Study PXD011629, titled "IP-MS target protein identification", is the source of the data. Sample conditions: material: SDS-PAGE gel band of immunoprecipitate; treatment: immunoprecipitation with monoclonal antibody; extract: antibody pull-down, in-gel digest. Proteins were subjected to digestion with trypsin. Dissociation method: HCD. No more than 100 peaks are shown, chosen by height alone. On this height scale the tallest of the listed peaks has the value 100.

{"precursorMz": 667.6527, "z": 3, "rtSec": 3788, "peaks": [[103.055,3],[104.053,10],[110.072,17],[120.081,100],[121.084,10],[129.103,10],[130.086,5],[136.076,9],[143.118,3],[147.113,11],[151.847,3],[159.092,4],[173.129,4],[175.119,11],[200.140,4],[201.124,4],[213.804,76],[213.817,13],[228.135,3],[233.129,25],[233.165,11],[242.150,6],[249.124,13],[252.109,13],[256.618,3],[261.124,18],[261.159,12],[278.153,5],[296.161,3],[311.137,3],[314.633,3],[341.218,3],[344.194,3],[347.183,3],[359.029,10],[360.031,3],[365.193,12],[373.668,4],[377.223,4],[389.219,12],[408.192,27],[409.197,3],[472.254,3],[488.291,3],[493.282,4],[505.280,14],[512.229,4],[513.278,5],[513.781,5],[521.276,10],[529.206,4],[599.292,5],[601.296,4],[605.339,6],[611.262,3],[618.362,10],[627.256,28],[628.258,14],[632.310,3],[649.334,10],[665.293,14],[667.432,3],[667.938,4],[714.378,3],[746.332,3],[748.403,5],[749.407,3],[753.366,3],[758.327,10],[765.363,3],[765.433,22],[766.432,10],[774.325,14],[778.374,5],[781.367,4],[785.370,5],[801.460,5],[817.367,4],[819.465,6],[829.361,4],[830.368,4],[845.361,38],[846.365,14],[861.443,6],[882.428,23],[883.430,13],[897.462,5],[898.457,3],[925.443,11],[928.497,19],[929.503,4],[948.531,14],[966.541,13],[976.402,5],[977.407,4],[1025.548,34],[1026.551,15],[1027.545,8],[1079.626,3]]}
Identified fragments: 104.05: imm M, 110.07: imm H, 120.08: imm F, 121.08: imm F 13C, 129.10: y(1)-H2O, 130.09: y(1)-NH3, 136.08: imm Y, 147.11: y(1), 200.14: internal NI-CO, 228.14: internal NI, 233.17: internal FI-CO, 242.15: internal IQ, 252.11: b(2), 256.62: b(4)++, 261.12: y(2)-NH3, 261.16: internal FI, 278.15: y(2), 311.14: internal YF, 341.22: internal IQV, 347.18: b(3)-H2O, 365.19: b(3), 377.22: y(3), 389.22: internal FIQ, 408.19: internal PYF, 409.20: internal PYF 13C, 488.29: internal FIQV, 505.28: y(4), 512.23: b(4), 513.28: y(8)++, 513.78: y(8)++ 13C, 521.28: internal PYFI, 618.36: y(5), 627.26: b(5), 628.26: b(5) 13C, 649.33: internal PYFIQ, 746.33: a(6), 748.40: y(6)-NH3, 749.41: y(6)-NH3 13C, 765.43: y(6), 766.43: y(6) 13C, 774.33: b(6), 781.37: b(7)-CH4SO, 817.37: a(7), 845.36: b(7), 846.37: b(7) 13C, 928.50: y(7), 929.50: y(7) 13C, 976.40: b(8), 977.41: b(8) 13C, 1025.55: y(8), 1026.55: y(8) 13C, 1027.55: y(8) 13C2
Peptide matches:
- HNIM[Oxidation]DFAMPYFIQVMK	0.99
Molecular formula: C92H137N21O23S3 | Calculated monoisotopic mass: 1999.9358 Da | Backbone bonds with an ion: 14 of 15 | Protein match: Clathrin heavy chain 1 (CLTC, Q00610) | Protein positions: 1589-1604 | Observed mass: 1999.936 Da